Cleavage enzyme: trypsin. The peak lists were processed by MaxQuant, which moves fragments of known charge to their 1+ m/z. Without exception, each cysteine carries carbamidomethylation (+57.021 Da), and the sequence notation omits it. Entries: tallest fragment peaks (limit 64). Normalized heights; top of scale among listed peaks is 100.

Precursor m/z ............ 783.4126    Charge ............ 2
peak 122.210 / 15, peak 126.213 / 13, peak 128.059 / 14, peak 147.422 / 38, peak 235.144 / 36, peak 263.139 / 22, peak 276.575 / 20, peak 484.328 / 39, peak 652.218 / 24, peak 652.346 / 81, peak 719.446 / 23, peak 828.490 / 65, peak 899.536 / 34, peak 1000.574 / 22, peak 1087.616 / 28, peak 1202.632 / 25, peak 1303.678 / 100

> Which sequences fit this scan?
YVTDSTASKEPVIR [99%]

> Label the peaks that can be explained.
  235.144 a2
  263.139 b2
  484.328 y4
  652.346 y12++
  828.490 y7
  899.536 y8
  1000.574 y9
  1087.616 y10
  1202.632 y11
  1303.678 y12